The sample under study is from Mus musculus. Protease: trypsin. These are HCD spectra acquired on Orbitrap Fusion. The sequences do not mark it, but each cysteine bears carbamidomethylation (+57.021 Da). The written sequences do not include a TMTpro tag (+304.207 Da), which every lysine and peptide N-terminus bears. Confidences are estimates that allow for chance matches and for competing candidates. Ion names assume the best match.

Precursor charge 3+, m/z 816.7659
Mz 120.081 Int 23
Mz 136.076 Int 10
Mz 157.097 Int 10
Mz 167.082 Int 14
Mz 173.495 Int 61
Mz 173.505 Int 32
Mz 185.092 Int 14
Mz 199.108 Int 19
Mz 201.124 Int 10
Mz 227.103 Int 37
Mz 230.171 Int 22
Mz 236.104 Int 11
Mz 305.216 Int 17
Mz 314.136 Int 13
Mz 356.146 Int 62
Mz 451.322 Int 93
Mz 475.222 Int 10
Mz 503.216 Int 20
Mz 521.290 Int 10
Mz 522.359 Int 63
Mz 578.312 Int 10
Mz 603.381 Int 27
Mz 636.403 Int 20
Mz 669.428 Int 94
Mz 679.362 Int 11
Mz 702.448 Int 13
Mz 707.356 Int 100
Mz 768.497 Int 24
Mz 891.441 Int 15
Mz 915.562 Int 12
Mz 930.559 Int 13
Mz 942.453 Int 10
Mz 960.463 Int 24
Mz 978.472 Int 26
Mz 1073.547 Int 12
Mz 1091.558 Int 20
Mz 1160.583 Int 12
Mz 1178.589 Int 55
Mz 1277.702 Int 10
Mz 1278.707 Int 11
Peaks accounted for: immonium F at 120.08; int PS-28 at 157.10; int PS-18 at 167.08; int PS at 185.09; int EP-28 at 199.11; int SL at 201.12; int EP at 227.10; tag ion at 305.22; int EPS at 314.14; int PEE at 356.15; y1 at 451.32; int PEEF at 503.22; b2 at 521.29; y2 at 522.36; b3 at 578.31; y3 at 669.43; a4 at 679.36; b4 at 707.36; y4 at 768.50; b6 at 891.44; y5 at 915.56; b7-18 at 960.46; b7 at 978.47; b8-18 at 1073.55; b8 at 1091.56; b9-18 at 1160.58; b9 at 1178.59
Plausible peptides:
- SEGEPSSLSPEEFVFAK (high)
Modified residues: only the fixed ones
Theoretical neutral mass: 2447.2717 Da
Precursor mass error: +1.7 ppm
Intensity explained: 77%
Bond coverage: 12 of 16
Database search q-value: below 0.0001
Protein match: DNA replication complex GINS protein SLD5 (Gins4, Q99LZ3)
Observed mass: 2447.276 Da
Residues the ladder does not order: S1-E2, P5-S6, P10-E12
Probable co-eluting peptide: GLQVDLQSDGAAAEDIVPSEQSLGQK/4 at m/z 816.69, with b3 at 603.38; y3 at 636.40; b4 at 702.45; b6 at 930.56; y9 at 1277.70